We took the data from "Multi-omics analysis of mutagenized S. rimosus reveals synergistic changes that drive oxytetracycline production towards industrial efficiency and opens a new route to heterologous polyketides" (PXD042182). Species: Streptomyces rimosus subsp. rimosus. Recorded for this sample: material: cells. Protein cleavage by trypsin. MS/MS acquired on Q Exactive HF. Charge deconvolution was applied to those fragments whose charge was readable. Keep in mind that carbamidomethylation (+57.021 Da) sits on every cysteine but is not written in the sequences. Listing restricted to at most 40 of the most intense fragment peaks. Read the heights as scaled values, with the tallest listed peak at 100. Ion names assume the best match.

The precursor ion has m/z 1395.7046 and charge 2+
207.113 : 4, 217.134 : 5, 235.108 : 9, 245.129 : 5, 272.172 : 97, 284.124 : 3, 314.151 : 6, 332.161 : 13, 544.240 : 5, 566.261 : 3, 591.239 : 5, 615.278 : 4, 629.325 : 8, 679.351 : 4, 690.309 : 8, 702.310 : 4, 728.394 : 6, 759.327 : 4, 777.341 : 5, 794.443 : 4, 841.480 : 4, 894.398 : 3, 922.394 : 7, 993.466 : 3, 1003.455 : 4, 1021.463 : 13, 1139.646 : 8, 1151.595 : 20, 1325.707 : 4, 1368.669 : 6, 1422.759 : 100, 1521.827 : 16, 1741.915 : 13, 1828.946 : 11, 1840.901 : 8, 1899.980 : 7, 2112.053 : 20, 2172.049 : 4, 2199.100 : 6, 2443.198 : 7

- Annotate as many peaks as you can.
  y2 at 272.172, y5 at 629.325, y6 at 728.394, y7 at 841.480, y11 at 1139.646, y13 at 1325.707, y14 at 1422.759, y15 at 1521.827, y17 at 1741.915, y18 at 1828.946, y19 at 1899.980, y21 at 2112.053, y22 at 2199.100, y24 at 2443.198, b2 at 235.108, b6 at 679.351, a2 at 207.113, internal PF-CO at 217.134, internal PF at 245.129, internal PDA at 284.124, internal PFS-H2O at 314.151, internal PFS at 332.161, internal PFSPD at 544.240, internal PDASGY at 591.239, internal PFSPDA at 615.278

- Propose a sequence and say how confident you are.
  AYLPFSPDASGYVPGEGGALLVLEDPR (very high, 99%)